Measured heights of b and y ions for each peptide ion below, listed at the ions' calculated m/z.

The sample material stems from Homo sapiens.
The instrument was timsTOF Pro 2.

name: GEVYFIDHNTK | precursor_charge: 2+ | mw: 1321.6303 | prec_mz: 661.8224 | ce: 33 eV
#m/z (Th),Abund,label
286.140,73,b3
362.203,86,y3
449.203,29,b4
499.262,12,y4
614.289,100,y5
709.356,34,b6
727.373,29,y6
874.442,60,y7
1037.505,68,y8
1075.484,49,b9

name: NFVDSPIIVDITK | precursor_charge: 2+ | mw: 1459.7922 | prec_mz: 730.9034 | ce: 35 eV
#m/z (Th),Abund,label
262.119,82,b2
361.187,71,b3
361.245,29,y3
476.214,34,b4
476.271,29,y4
563.246,42,b5
575.340,21,y5
660.299,7,b6
688.424,38,y6
773.383,20,b7
801.508,3,y7
886.467,10,b8
898.561,100,y8
985.535,8,b9
985.593,61,y9
1100.562,3,b10
1100.620,94,y10
1199.688,57,y11
1213.646,5,b11

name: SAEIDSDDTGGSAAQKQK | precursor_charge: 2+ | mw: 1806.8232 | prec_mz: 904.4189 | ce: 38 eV
#m/z (Th),Abund,label
288.119,77,b3
403.266,100,y3
516.230,41,b5
531.325,59,y4
673.399,32,y6
718.289,88,b7
833.316,74,b8
874.474,49,y9
934.364,84,b9
975.522,39,y10
1090.549,70,y11
1206.476,77,b13
1407.635,68,y14

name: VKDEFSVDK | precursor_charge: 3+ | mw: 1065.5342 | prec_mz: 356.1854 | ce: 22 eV
#m/z (Th),Abund,label
262.140,60,y2
448.240,98,y4
595.309,60,y5
619.309,35,b5
706.341,100,b6
839.378,48,y7

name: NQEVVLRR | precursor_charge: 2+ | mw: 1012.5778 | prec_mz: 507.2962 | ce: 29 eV
#m/z (Th),Abund,label
243.109,50,b2
372.151,29,b3
444.304,45,y3
471.220,33,b4
543.373,34,y4
570.288,14,b5
642.441,46,y5
683.372,54,b6
771.484,100,y6
839.473,55,b7

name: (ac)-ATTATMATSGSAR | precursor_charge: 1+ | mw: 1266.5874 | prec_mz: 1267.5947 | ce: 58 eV
#m/z (Th),Abund,label
316.150,17,b3
488.235,94,b5
578.289,100,y6
690.313,71,b7
780.367,15,y8
791.360,40,b8
952.452,58,y10

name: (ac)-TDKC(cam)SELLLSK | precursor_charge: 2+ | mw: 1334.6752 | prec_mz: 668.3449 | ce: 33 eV
#m/z (Th),Abund,label
234.145,96,y2
347.229,77,y3
460.313,65,y4
573.397,47,y5
634.250,52,b5
763.293,48,b6
876.377,100,b7
989.461,61,b8
1102.545,80,b9
1189.577,51,b10

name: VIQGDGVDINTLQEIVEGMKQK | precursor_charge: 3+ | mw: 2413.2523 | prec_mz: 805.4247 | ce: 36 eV
#m/z (Th),Abund,label
213.160,41,b2
275.171,19,y2
341.218,11,b3
398.240,34,b4
403.266,18,y3
513.267,35,b5
531.287,56,y9^2+
534.307,34,y4
570.288,15,b6
591.328,27,y5
595.316,28,y10^2+
669.357,22,b7
720.371,22,y6
759.403,28,y13^2+
784.384,56,b8
815.945,38,y14^2+
819.439,21,y7
873.459,36,y15^2+
897.468,29,b9
922.993,16,y16^2+
932.523,18,y8
951.504,34,y17^2+
1009.017,59,y18^2+
1037.528,100,y19^2+
1061.566,22,y9
1101.557,53,y20^2+
1158.099,31,y21^2+
1189.625,18,y10
1403.756,21,y12